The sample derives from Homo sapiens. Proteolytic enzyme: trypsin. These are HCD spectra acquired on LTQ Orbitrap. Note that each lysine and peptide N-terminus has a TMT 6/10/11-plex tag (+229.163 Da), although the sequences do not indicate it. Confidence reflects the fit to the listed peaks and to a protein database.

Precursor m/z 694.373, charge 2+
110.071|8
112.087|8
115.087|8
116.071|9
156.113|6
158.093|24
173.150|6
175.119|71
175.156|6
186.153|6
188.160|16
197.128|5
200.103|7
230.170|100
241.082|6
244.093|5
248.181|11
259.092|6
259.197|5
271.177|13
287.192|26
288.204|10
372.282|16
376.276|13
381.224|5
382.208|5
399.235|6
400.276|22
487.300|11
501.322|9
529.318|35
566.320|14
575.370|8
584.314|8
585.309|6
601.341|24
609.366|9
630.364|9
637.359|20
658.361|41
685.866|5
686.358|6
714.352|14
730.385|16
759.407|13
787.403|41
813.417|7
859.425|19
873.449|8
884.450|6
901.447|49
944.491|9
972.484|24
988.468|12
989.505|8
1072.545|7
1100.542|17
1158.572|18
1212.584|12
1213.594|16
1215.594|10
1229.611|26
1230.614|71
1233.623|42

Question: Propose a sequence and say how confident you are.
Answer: GLEEENAQLR (high)

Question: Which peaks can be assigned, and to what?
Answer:
* 230.170 = tag ion
* 175.119 = y1
* 901.447 = b6
* 787.403 = b5
* 658.361 = b4
* 529.318 = b3
* 287.192 = b1
* 158.093 = y1-NH3
* 601.341 = y5
* 972.484 = b7
* 400.276 = b2
* 859.425 = y7
* 1100.542 = b8
* 730.385 = y6
* 372.282 = a2
* 759.407 = a5
* 271.177 = y2-NH3
* 988.468 = y8
* 487.300 = y4
* 288.204 = y2
* 630.364 = a4
* 944.491 = a7
* 501.322 = a3
* 873.449 = a6
* 584.314 = y5-NH3
* 112.087 = R-NH3 immonium
* 1072.545 = a8
* 200.103 = internal-AQ
* 259.092 = internal-EE
* 241.082 = internal-EE-H2O
* 399.235 = y3-NH3
* 259.197 = a1
* 244.093 = internal-EN
* 685.866 = parent-NH3^2

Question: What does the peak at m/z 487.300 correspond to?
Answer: m/z: 487.300 | Ion: y4 | Description: the last 4 residues (AQLR), charge 1+

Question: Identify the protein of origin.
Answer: Pre-B-cell leukemia transcription factor-interacting protein 1 (PBXIP1, Q96AQ6), residues 305 to 314.

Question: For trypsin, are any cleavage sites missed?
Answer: No site was missed.

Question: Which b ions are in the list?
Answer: b1, b2, b3, b4, b5, b6, b7 and b8.